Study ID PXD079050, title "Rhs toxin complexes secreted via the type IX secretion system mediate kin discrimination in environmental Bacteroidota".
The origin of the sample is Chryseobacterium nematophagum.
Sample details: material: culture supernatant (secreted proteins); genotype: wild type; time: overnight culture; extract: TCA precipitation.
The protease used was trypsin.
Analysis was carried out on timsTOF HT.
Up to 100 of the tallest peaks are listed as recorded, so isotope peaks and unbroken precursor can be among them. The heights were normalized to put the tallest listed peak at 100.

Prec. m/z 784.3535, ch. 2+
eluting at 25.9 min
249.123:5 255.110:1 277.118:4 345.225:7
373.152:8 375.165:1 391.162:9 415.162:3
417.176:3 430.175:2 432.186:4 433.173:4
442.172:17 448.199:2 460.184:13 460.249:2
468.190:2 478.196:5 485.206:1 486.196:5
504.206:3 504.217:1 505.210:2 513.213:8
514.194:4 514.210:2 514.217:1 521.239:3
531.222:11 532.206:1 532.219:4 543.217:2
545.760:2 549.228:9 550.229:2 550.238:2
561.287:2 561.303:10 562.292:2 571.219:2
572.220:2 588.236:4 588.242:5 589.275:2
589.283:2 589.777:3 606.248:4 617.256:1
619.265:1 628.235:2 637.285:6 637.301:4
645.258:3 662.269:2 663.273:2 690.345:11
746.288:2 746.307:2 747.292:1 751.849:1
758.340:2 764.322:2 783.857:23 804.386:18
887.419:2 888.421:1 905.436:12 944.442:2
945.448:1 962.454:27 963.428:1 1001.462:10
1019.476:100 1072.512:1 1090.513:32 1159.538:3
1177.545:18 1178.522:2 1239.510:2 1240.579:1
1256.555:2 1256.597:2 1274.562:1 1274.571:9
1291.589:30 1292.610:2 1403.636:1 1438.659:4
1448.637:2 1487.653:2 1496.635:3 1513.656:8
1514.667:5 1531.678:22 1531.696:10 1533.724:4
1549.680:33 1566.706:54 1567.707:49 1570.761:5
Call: EFNSAGGTNETDGLR
How sure: 0.99
Not ruled out: n/a
PTMs: none | Theoretical neutral mass: 1566.6910 Da | Share of listed intensity explained: 59% | Cleavages seen: 12 of 14 | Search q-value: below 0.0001 | Source protein: GEVED domain-containing protein (D1632_14010, A0A3M7L7G9) | Residues: 1428-1442 | Residues the ladder does not order: G13-R15
Marked peaks: y(3)+ 345.225, y(4)+ 460.249, y(5)+ 561.303, y(6)+ 690.345, y(7)+ 804.386, y(8)+ 905.436, y(9)+ 962.454, y(10)+ 1019.476, y(11)+ 1090.513, y(11)++ 545.760, y(12)+ 1177.545, y(12)++ 589.275, y(13)+ 1291.589, y(14)+ 1438.659, b(2)+ 277.118, b(3)+ 391.162, b(4)+ 478.196, b(5)+ 549.228, b(6)+ 606.248, b(8)+ 764.322, y(8)-H2O+ 887.419, y(9)-H2O+ 944.442, y(10)-H2O+ 1001.462, y(11)-H2O+ 1072.512, y(12)-H2O+ 1159.538, y(13)-NH3+ 1274.562, y(13)-H2O++ 637.285, b(3)-H2O+ 373.152, b(4)-H2O+ 460.184, b(5)-H2O+ 531.222, b(5)-NH3+ 532.206, b(6)-H2O+ 588.242, b(7)-H2O+ 645.258, b(8)-H2O+ 746.307, a(2)+ 249.123, a(5)+ 521.239, precursor+ 1567.707, b(5)+ iso1 550.229, y(8)-H2O+ iso1 888.421, y(9)-H2O+ iso1 945.448